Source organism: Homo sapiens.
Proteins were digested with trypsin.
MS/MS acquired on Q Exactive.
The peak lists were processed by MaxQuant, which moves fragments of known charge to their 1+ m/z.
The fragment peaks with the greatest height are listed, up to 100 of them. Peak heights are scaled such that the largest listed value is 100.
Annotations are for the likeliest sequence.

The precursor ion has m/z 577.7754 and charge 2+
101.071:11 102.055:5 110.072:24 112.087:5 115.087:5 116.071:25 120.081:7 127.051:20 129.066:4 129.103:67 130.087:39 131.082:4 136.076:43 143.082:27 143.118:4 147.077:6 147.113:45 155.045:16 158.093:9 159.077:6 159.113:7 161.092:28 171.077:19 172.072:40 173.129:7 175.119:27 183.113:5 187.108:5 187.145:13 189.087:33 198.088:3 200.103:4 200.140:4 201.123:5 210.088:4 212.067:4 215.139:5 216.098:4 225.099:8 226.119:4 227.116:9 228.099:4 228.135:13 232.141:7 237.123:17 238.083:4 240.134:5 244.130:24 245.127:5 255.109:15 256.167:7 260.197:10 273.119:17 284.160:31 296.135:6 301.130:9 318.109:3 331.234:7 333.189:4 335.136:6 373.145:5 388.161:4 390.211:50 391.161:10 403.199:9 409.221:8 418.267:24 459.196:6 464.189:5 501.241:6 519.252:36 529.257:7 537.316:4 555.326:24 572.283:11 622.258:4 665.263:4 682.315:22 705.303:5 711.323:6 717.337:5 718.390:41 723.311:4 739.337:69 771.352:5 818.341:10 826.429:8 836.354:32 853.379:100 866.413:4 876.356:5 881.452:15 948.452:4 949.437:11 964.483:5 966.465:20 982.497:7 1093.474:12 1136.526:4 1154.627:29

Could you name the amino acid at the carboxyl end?
Residue: arginine (R).

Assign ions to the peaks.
[(175.119, "y1 +R"), (232.141, "y2 +G"), (333.189, "y3 +T"), (390.211, "y4 +G"), (519.252, "y5 +E"), (682.315, "y6 +Y"), (739.337, "y7 +G"), (853.379, "y8 +N"), (966.465, "y9 +I"), (189.087, "b2 +ST"), (158.093, "y1-NH3"), (501.241, "y5-H2O"), (836.354, "y8-NH3"), (948.452, "y9-H2O"), (949.437, "y9-NH3"), (171.077, "b2-H2O"), (284.160, "b3-H2O"), (161.092, "a2"), (198.088, "int GTG-H2O"), (216.098, "int GTG"), (335.136, "int NGY"), (102.055, "imm E"), (112.087, "imm R-NH3"), (136.076, "imm Y")]

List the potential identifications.
STINGYEGTGR (almost certain)

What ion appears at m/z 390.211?
m/z 390.211 is assigned as y4, that is, the last 4 residues (GTGR), charge 1+.

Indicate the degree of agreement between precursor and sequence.
m/z (calc) = 577.7755; error = -0.1 ppm.